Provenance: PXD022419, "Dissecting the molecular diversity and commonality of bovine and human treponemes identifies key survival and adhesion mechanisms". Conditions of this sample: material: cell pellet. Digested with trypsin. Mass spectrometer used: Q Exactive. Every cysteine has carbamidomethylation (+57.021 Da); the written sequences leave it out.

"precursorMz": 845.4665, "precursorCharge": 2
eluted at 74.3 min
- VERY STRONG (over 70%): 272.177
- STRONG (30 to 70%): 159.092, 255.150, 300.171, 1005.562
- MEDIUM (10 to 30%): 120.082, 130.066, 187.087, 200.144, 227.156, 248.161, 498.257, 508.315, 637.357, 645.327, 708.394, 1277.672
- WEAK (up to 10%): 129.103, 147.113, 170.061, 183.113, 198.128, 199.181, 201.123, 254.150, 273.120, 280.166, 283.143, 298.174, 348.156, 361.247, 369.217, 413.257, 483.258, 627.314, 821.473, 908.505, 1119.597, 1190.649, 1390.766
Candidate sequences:
1. WLLSANPSLAEFITK, 99%
Molecular formula: C80H124N18O22; Backbone bonds with an ion: 13 of 14; Source protein: Alpha-1,4 glucan phosphorylase (glgP, A0A0B7H314); Position in protein: 468-482; Observed mass: 1688.918 Da
What each peak is: 147.113 y1; 248.161 y2; 361.247 y3; 508.315 y4; 637.357 y5; 708.394 y6; 821.473 y7; 908.505 y8; 1005.562 y9; 1119.597 y10; 1190.649 y11; 1277.672 y12; 1390.766 y13; 300.171 b2; 413.257 b3; 129.103 y1-H2O; 272.177 a2; 183.113 int. LS-H2O; 201.123 int. LS; 273.120 int. SAN; 280.166 int. PSL-H2O; 283.143 int. ANP; 298.174 int. PSL; 348.156 int. AEF; 369.217 int. PSLA; 498.257 int. PSLAE; 645.327 int. PSLAEF; 120.082 Imm-F; 159.092 Imm-W